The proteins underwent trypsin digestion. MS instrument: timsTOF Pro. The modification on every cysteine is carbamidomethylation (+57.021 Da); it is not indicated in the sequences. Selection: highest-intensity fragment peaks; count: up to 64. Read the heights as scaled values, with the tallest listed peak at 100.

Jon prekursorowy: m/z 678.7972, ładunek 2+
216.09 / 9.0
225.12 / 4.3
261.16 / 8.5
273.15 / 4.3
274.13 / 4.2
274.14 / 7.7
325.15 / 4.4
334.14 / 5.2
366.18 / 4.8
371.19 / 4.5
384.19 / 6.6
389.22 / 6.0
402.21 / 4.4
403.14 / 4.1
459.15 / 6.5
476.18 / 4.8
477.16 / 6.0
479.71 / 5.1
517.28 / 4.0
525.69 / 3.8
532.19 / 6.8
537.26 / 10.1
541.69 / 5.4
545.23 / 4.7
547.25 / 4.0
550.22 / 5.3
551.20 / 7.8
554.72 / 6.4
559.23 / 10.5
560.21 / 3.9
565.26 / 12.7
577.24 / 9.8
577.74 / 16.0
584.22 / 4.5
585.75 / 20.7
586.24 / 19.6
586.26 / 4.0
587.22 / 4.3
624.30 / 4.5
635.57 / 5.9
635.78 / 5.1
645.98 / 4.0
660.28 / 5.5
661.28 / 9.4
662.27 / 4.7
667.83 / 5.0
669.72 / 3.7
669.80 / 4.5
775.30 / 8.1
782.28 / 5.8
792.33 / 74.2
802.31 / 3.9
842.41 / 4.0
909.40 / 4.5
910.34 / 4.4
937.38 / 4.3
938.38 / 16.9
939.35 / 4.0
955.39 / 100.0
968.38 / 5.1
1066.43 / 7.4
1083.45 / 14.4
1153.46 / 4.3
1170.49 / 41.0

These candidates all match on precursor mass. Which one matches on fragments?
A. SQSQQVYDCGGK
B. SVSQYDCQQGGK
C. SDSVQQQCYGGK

Option: B; peptide: SVSQYDCQQGGK.

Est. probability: 0.99
Peak labels:
261.16 → y3
274.14 → b3
384.19 → b4-H2O
389.22 → y4
402.21 → b4
517.28 → y5
532.19 → DCQQ internal
537.26 → a5
547.25 → b5-H2O
565.26 → b5
577.24 → y10-NH3 2+
585.75 → y10 2+
660.28 → y6-NH3
662.27 → b6-H2O
669.80 → prec-H2O 2+
775.30 → y7-NH3
792.33 → y7
937.38 → y8-H2O
938.38 → y8-NH3
955.39 → y8
968.38 → b8
1066.43 → y9-NH3
1083.45 → y9
1153.46 → b10
1170.49 → y10